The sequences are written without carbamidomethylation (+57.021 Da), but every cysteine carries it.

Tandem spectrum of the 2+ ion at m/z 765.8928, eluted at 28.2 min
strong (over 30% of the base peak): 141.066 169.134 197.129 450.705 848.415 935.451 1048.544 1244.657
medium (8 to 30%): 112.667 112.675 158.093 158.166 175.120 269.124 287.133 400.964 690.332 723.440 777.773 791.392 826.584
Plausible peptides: {"GTQPVLSGTGEETVR": 0.99}
Modifications: none | Elemental formula: C63H107N19O25 | Bond coverage: 7 of 14 | Organism: Homo sapiens | Stretches of unproven order: G1-Q3, P4-V5, G10-V14
Fragment ions: b2-H2O (141.07); y1-NH3 (158.09); internal-PV-CO (169.13); y1 (175.12); internal-PV (197.13); b3-H2O (269.12); b3 (287.13); y6 (690.33); y7 (791.39); y8 (848.42); y9 (935.45); y10 (1048.54); y12 (1244.66)

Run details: organism=Homo sapiens. Note that fragmentation was by HCD.